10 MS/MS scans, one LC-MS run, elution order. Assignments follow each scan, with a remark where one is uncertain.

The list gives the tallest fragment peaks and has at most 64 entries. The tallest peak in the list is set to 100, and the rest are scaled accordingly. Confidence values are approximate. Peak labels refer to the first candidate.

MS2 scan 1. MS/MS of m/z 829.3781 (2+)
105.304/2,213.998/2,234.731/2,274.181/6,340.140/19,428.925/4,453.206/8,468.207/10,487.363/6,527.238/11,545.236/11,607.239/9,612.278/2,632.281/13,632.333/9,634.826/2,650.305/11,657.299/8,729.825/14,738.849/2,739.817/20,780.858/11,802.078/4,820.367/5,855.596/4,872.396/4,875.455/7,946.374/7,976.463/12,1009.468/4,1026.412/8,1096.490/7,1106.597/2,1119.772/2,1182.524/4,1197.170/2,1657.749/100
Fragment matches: no assignments
Best hit: no peptide assigned
Observed mass: 1656.742 Da

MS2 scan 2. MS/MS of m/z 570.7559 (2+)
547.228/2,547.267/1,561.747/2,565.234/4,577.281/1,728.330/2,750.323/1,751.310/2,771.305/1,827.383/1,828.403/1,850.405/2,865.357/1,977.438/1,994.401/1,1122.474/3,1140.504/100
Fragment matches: no assignments
Best hit: none found
Observed mass: 1139.497 Da

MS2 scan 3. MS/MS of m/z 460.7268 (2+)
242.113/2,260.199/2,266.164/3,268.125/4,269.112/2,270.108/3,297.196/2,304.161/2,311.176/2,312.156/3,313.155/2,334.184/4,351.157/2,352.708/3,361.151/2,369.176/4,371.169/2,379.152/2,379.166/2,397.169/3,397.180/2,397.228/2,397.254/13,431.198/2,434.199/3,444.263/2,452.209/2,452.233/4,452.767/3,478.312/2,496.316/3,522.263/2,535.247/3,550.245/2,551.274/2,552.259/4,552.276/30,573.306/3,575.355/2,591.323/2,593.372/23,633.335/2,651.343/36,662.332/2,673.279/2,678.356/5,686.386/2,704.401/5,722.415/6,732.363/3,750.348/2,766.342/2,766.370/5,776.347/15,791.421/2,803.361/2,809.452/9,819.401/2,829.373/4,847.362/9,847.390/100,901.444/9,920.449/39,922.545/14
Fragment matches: no assignments
Best hit: unknown
Observed mass: 919.439 Da

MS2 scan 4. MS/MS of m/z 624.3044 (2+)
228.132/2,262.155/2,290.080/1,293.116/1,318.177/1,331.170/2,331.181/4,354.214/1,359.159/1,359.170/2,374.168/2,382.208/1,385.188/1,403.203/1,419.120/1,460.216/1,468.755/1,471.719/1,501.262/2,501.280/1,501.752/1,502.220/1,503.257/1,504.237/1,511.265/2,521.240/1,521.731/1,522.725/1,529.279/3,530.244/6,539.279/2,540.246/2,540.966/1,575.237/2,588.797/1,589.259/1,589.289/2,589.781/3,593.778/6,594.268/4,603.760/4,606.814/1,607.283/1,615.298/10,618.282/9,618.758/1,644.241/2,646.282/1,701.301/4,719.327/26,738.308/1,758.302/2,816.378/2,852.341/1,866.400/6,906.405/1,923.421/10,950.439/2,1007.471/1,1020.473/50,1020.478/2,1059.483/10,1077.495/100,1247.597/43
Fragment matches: no assignments
Best hit: no peptide assigned
Observed mass: 1246.594 Da

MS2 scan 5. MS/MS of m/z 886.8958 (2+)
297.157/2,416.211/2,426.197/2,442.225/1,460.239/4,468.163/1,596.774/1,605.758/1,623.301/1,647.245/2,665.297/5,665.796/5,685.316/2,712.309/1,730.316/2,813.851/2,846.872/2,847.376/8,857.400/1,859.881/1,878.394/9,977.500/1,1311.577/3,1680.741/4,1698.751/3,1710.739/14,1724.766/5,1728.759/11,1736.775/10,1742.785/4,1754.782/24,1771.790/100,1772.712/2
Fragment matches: no assignments
Best hit: unidentified
Observed mass: 1771.777 Da

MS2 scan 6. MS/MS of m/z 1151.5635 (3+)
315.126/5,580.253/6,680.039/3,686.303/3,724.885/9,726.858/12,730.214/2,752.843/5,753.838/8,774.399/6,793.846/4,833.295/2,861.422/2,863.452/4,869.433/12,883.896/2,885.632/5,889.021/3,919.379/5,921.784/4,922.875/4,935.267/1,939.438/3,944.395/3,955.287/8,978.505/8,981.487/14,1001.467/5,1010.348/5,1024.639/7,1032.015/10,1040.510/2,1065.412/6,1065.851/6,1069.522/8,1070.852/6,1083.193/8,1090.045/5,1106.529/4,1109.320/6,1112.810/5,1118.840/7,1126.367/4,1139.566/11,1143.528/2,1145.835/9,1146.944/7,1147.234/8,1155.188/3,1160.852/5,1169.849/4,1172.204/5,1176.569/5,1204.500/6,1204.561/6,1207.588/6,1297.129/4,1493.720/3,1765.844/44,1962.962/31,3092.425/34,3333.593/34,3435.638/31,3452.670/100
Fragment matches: no assignments
Best hit: no confident match
Observed mass: 3451.669 Da

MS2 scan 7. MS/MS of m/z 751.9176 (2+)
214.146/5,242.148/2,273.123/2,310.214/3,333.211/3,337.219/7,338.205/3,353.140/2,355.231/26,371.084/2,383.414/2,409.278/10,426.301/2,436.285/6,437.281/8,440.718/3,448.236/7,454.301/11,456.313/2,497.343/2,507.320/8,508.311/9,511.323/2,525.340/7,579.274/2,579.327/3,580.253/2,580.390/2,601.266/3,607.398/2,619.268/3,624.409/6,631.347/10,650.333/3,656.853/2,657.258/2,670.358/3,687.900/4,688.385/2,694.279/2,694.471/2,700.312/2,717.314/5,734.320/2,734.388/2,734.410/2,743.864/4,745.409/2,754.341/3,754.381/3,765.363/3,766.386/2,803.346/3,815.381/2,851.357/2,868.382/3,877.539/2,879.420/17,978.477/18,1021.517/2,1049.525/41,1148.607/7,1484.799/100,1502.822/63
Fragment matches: no assignments
Best hit: unassigned
Observed mass: 1501.821 Da

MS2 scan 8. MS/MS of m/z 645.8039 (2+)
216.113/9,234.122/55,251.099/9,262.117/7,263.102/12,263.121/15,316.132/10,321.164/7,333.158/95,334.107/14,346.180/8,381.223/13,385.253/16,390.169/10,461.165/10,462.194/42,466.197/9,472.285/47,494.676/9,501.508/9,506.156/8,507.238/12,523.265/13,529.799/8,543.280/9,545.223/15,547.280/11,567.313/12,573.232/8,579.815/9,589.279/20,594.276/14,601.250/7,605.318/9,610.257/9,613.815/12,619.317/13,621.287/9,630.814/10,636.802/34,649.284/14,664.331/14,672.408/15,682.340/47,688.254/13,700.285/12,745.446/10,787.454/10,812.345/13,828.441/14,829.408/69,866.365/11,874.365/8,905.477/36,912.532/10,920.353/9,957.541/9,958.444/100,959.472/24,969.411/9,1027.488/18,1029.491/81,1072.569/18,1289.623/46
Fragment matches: no assignments
Best hit: none found
Observed mass: 1289.593 Da

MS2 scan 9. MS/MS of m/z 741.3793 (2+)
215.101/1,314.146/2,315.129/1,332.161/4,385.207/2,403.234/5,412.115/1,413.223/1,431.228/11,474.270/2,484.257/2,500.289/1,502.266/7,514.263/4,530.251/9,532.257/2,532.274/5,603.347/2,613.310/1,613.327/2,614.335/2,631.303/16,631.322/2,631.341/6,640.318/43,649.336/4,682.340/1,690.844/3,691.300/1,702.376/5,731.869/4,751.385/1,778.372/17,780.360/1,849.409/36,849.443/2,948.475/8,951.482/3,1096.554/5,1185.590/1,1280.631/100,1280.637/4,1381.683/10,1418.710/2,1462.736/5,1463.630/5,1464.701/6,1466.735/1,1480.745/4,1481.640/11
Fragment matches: no assignments
Best hit: none found
Observed mass: 1480.744 Da

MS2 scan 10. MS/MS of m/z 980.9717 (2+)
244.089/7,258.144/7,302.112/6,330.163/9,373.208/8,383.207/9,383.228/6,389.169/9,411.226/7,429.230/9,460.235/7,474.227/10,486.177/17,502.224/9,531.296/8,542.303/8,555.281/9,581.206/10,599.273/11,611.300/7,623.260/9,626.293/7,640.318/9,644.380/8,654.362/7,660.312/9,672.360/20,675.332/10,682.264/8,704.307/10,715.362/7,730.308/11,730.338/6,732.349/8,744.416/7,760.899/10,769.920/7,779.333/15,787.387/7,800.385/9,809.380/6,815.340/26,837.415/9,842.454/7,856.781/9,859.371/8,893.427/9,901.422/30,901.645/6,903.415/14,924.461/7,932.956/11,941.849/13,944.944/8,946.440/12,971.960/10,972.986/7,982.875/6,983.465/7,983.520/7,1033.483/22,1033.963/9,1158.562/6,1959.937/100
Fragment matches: no assignments
Best hit: no peptide assigned
Observed mass: 1959.929 Da

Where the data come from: This sample is of Saccharomyces cerevisiae origin. Isolated vacuoles digested with the iST kit; label-free DDA-PASEF on a timsTOF Pro; searched against UniProt yeast with PEAKS Studio X at 1% FDR. Experimental condition: strain: BY4741; material: isolated vacuoles; genotype: vps35 deletion; time: stationary phase. Proteins were digested with trypsin. Acquisition instrument: timsTOF Pro.